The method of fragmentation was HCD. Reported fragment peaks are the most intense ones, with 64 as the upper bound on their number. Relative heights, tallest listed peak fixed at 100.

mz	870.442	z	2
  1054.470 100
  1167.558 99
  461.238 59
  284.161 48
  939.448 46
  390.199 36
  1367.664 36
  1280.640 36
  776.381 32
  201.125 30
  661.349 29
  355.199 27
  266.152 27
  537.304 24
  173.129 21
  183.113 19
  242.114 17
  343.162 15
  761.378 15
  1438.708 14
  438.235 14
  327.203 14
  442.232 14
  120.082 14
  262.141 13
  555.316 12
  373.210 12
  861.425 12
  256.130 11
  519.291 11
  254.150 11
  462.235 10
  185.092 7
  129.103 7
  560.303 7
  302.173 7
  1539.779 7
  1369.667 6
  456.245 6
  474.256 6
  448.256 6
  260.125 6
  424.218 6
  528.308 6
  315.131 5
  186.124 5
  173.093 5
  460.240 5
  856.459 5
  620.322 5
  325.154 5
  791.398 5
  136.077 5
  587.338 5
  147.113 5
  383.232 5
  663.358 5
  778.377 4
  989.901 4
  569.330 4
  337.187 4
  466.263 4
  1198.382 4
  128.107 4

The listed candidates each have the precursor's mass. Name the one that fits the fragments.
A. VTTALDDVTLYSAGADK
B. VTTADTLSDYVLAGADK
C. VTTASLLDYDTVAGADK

Candidate C: VTTASLLDYDTVAGADK. Ion matches (b and y): 10 for A, 10 for B and 17 for C.

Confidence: firm, 99%
Fragment assignments: {"y10": 1054.470, "y11": 1167.558, "y5": 461.238, "b3-H2O": 284.161, "y9": 939.448, "y4": 390.199, "y13": 1367.664, "y12": 1280.640, "y8": 776.381, "b2": 201.125, "y7": 661.349, "b4-H2O": 355.199, "a2": 173.129, "b2-H2O": 183.113, "internal TAS-H2O": 242.114, "y15-H2O²⁺": 761.378, "y14": 1438.708, "b5-H2O": 442.232, "y2": 262.141, "b6-H2O": 555.316, "b4": 373.210, "y1-H2O": 129.103, "y6": 560.303, "b3": 302.173, "internal TAS": 260.125, "internal AGAD": 315.131, "internal TA": 173.093, "b5": 460.240, "imm(Y)": 136.077, "y1": 147.113}